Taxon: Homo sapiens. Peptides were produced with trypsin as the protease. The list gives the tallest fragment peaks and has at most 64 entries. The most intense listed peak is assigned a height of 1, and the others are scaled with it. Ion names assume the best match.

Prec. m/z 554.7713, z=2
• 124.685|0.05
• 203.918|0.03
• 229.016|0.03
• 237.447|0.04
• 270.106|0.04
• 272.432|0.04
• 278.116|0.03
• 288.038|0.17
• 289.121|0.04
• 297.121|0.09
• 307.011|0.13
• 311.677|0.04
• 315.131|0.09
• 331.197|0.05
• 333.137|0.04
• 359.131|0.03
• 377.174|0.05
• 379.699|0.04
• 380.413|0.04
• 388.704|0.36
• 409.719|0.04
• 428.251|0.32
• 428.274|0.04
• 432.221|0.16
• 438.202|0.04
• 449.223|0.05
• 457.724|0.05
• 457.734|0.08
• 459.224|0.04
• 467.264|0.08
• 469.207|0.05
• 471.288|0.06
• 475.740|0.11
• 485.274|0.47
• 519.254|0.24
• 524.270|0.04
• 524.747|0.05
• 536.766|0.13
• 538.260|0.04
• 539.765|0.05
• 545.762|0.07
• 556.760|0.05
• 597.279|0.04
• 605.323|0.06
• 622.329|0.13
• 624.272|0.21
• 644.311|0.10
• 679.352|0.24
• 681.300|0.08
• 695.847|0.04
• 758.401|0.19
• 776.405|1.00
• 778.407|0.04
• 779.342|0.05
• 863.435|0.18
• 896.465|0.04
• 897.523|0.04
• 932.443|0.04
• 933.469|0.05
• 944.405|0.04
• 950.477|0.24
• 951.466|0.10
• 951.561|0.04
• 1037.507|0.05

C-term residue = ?
That is lysine (K).

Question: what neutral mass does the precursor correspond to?
In daltons, 1107.528, from (m/z − 1.00728) × 2.

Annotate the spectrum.
315.131: b4-H2O, 331.197: y3, 333.137: b4, 379.699: y8-H2O^2+, 388.704: y8^2+, 428.251: y4, 432.221: y9^2+, 438.202: b10^2+, 467.264: y5-H2O, 469.207: b6-H2O, 475.740: y10^2+, 485.274: y5, 519.254: y11^2+, 545.762: parent-H2O^2+, 622.329: y6, 624.272: b7, 679.352: y7, 681.300: b8, 758.401: y8-H2O, 776.405: y8, 863.435: y9, 932.443: y10-H2O, 950.477: y10, 1037.507: y11

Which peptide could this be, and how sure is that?
ASSSPGHGPPSK
How sure: 99%

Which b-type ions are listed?
b4, b7, b8 and b10.